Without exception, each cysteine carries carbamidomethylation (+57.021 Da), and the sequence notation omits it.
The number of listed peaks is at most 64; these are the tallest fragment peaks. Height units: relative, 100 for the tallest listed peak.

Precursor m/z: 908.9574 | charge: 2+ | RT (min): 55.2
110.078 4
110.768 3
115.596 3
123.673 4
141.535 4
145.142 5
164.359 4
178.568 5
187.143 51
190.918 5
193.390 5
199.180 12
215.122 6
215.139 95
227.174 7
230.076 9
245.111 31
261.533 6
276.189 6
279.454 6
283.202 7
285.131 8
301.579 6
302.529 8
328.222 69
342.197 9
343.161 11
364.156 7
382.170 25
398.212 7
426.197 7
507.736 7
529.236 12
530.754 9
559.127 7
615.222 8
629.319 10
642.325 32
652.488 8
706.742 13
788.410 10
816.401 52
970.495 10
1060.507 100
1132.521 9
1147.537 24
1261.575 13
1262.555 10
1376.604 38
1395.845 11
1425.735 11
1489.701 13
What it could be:
1. TLILDNSPASYIFHPE - near certain
PTMs: none
Elemental formula: C84H125N19O26
Mass error: -2.2 ppm
Matched intensity: 67%
Organism: Homo sapiens
Neutral mass: 1815.900 Da
Order taken from the database: T1-L2, P8-Y11, P15-E16
Marked peaks: 1060.51 y9, 215.14 b2, 328.22 b3, 187.14 a2, 1376.60 y12, 642.33 y5, 245.11 y2, 382.17 y3, 1147.54 y10, 1489.70 y13, 1261.58 y11, 529.24 y4, 199.18 internal-LI-CO, 343.16 internal-LDN, 230.08 internal-DN, 530.75 y9++, 285.13 internal-FH, 364.16 y3-H2O, 227.17 internal-LI

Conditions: Origin (species): Homo sapiens. Fragmentation type: HCD.